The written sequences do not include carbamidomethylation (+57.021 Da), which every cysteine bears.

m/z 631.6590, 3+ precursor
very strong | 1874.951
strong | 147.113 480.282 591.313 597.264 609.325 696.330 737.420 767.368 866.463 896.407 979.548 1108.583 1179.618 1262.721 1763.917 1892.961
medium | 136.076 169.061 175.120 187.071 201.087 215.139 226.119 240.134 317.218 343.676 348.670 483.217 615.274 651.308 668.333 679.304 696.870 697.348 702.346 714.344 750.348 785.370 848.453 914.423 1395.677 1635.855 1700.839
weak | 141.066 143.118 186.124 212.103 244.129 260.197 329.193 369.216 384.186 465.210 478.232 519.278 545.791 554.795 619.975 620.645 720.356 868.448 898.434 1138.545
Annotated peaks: 147.11 -> y_1 +K, 260.20 -> y_2 +I, 317.22 -> y_3 +G, 480.28 -> y_4 +Y, 609.33 -> y_5 +E, 737.42 -> y_6 +K, 369.22 -> y_6^2, 866.46 -> y_7 +E, 979.55 -> y_8 +L, 1108.58 -> y_9 +E, 554.80 -> y_9^2, 1179.62 -> y_10 +A, 696.87 -> y_12^2 +NV, 1635.86 -> y_14 +DK, 1763.92 -> y_16 +GA, 187.07 -> b_2 +EG, 615.27 -> b_6, 714.34 -> b_7 +V, 785.37 -> b_8 +A, 914.42 -> b_9 +E, 591.31 -> y_5-H2O, 848.45 -> y_7-H2O, 545.79 -> y_9-H2O^2, 169.06 -> b_2-H2O, 483.22 -> b_5-H2O, 597.26 -> b_6-H2O, 696.33 -> b_7-H2O, 348.67 -> b_7-H2O^2, 767.37 -> b_8-H2O, 384.19 -> b_8-H2O^2, 896.41 -> b_9-H2O, 1138.55 -> b_11-H2O, 1395.68 -> b_13-H2O, 1892.96 -> p, 201.09 -> int. AE, 244.13 -> int. DK, 478.23 -> int. KEYG, 136.08 -> imm Y
First choice: EGADKNVAELEKEYGIK
Assignment confidence: 99%
Not ruled out: none found
Molecular formula: C82H133N21O30
Theoretical neutral mass: 1891.9527 Da
Intensity explained: 67%
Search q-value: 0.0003
Species: Verticillium dahliae
Measured neutral mass: 1891.955 Da

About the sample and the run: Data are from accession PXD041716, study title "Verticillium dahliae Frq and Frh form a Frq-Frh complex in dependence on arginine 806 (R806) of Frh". The sample was obtained from Verticillium dahliae JR2. The digest was prepared with trypsin. The mass spectrometer used for acquisition was Q Exactive HF. Fragment peaks have been charge-reduced to 1+ wherever their charge could be determined.